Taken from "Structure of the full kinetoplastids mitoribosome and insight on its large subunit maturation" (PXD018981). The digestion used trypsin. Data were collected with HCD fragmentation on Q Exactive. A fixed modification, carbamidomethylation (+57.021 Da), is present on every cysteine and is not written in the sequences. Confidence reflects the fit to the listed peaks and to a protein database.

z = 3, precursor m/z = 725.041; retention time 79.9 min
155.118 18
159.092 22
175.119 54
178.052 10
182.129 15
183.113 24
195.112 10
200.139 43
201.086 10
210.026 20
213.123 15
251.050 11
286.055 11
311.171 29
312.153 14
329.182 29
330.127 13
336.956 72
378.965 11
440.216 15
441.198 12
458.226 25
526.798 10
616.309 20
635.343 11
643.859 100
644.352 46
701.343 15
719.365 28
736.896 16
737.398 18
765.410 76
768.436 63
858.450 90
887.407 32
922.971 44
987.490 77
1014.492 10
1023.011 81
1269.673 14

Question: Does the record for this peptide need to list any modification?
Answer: Modifications to report: none.

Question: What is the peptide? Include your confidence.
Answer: KAEEWGWPHQRPPQTGLR (confidence 99%)

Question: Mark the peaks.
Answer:
159.092	immonium W
175.119	y1
182.129	b2-H2O
183.113	b2-NH3
195.112	internal PP
200.139	b2
201.086	internal AE
311.171	b3-H2O
312.153	b3-NH3
329.182	b3
330.127	internal AEE
440.216	b4-H2O
441.198	b4-NH3
458.226	b4
526.798	y9++
635.343	y11-NH3++
643.859	y11++
719.365	p-NH3+++
736.896	y12++
737.398	y12++ M+1
765.410	y13++
768.436	y7
858.450	y14++
887.407	b7
922.971	y15++
987.490	y16++
1014.492	y17-NH3++
1023.011	y17++
1269.673	y11-NH3

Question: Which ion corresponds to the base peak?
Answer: The peak at m/z 643.859 is assigned to y11++, which represents the last 11 residues (PHQRPPQTGLR), charge 2+.

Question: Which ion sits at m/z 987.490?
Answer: The annotation at m/z 987.490 is y16++, which stands for the last 16 residues (EEWGWPHQRPPQTGLR), charge 2+.

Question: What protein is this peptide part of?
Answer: Large ribosomal subunit protein uL23m (LtaPh_2509400, A0A640KI00, Leishmania tarentolae), residues 119 to 136.

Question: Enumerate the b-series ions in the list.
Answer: b2, b3, b4 and b7.